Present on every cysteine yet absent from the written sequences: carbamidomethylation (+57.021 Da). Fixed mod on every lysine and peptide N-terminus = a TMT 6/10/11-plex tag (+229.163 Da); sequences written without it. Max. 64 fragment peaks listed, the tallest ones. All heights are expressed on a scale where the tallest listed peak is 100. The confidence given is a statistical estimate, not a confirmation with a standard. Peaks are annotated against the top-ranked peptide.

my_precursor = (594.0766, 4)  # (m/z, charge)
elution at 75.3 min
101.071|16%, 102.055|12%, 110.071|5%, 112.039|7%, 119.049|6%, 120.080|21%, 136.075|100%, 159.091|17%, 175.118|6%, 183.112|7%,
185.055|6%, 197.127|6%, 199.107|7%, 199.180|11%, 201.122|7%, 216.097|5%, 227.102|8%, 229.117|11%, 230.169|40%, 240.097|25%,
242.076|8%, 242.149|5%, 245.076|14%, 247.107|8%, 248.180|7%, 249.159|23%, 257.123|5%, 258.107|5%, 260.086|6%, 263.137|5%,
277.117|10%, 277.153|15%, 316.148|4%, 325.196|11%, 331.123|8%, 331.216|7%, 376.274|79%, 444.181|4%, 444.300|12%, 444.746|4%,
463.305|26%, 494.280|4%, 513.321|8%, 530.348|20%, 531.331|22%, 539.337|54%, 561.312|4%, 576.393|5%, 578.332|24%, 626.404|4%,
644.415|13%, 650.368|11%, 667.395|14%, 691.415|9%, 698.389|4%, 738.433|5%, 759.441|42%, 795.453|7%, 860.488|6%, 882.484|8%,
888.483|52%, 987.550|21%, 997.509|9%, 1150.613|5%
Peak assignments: 376.274: y1 +K | 539.337: y2 +Y | 667.395: y3 +Q | 738.433: y4 +A | 795.453: y5 +G | 882.484: y6 +S | 997.509: y7 +D | 331.216: b1 +T | 444.300: b2 +L | 531.331: b3 +S | 644.415: b4 +L | 759.441: b5 +D | 888.483: b6 +E | 987.550: b7 +V | 1150.613: b8 +Y | 650.368: y3-17 | 513.321: b3-18 | 626.404: b4-18 | 860.488: a6 | 183.112: internal LS-18 | 201.122: internal LS | 216.097: internal SGA | 229.117: internal LD | 242.076: internal DSG-18 | 245.076: internal DE | 249.159: internal YL-28 | 257.123: internal GAQ | 260.086: internal DSG | 263.137: internal VY | 277.153: internal YL | 316.148: internal SLD | 331.123: internal DSGA | 101.071: Imm-Q | 102.055: Imm-E | 136.075: Imm-Y | 230.169: intact tag
Hits:
- TLSLDEVYLIDSGAQYK (0.99)
Chemical formula: C102[13C]8H175N21[15N]2O34 | Precursor mass error: -4.5 ppm | Explained intensity: 71% | Backbone bonds with an ion: 15 of 16 | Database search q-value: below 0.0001 | Protein match: Xaa-Pro aminopeptidase 1 (Xpnpep1, Q6P1B1) | Protein positions: 405-421 | Neutral mass: 2372.277 Da

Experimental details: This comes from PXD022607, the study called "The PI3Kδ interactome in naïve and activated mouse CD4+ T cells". The analysed material came from Mus musculus. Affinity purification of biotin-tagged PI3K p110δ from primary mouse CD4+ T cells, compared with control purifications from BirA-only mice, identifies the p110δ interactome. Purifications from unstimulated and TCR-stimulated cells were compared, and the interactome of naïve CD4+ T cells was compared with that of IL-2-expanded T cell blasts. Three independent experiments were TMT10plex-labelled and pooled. Experimental condition: material: CD4+ T cell blasts; extract: streptavidin affinity purification; mixed: p110δ-AviTag vs control pull-down, unstimulated vs TCR-stimulated. Digest: trypsin. The instrument in this experiment was Q Exactive Plus; ions were fragmented by HCD.